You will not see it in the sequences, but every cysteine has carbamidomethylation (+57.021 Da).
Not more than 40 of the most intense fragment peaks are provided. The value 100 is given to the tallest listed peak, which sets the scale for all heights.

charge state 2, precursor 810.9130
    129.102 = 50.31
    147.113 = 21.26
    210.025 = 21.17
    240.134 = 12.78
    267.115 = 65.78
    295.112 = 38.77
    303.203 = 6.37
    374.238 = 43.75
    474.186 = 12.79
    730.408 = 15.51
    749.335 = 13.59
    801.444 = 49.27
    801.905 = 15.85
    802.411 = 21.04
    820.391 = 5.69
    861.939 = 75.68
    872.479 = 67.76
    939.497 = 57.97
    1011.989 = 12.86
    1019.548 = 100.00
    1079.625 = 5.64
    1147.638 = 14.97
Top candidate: GTADEKFAALQDAGVK
Reliability: very strong
Modifications: none
Matched intensity: 60%
Backbone bonds with an ion: 8 of 15
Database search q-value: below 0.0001
Residues the ladder does not order: G1-E5, L10-D12, G14-V15
Annotation: y1 at 147.113, y3 at 303.203, y4 at 374.238, y7 at 730.408, y8 at 801.444, y9 at 872.479, y10 at 1019.548, y11 at 1147.638, b5 at 474.186, b7 at 749.335, b8 at 820.391, y1-H2O at 129.102, prec-H2O^2+ at 801.905, prec-NH3^2+ at 802.411

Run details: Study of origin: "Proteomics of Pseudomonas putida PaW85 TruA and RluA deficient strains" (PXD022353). Sample organism: Pseudomonas putida KT2440. Sample conditions: strain: PaW85 (KT2440 isogenic); material: whole cells; genotype: wild type; medium: M9 glucose + casamino acids; time: mid-log phase. Proteins were cut into peptides with trypsin. Measured on LTQ Orbitrap XL.